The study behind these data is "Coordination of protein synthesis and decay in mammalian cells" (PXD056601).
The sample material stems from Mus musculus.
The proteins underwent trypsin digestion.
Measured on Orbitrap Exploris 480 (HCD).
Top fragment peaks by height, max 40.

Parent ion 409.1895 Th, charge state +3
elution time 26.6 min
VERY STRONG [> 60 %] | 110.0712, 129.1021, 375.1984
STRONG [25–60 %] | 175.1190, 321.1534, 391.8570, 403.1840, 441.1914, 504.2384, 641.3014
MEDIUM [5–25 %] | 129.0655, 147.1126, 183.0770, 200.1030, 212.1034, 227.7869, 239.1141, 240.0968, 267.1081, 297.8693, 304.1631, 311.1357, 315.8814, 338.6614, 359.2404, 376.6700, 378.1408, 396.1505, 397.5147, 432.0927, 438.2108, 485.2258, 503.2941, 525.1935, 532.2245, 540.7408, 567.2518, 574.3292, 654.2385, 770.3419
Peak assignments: 175.1190 is y(1) +R, 304.1631 is y(2) +E, 375.1984 is y(3) +A, 504.2384 is y(4) +E, 641.3014 is y(5) +H, 321.1534 is y(5)++, 770.3419 is y(6) +E, 485.2258 is y(8)++ +AQ, 376.6700 is y(6)-H2O++, 441.1914 is y(7)-NH3++, 540.7408 is y(9)-NH3++, 239.1141 is b(2)-H2O, 240.0968 is b(2)-NH3, 311.1357 is b(3)-NH3, 438.2108 is b(4)-H2O, 567.2518 is b(5)-H2O, 403.1840 is prec-H2O+++, 200.1030 is int(QA), 110.0712 is imm(H)
Peptide matches: {"QQAQEHEAER": 0.99}
Modifications: none; Matched intensity: 63%; Cleavages seen: 7 of 9; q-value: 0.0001; Protein: Rab GTPase-binding effector protein 2 (Rabep2, Q91WG2); Residues: 417-426; Organism: Mus musculus; Order taken from the database: A3-Q4
Probably co-isolated: HEEEEAKAER, charge 3, m/z 409.86; its peaks: 267.1081 is b(2), 396.1505 is b(3), 503.2941 is y(4), 525.1935 is b(4), 574.3292 is y(5), 654.2385 is b(5)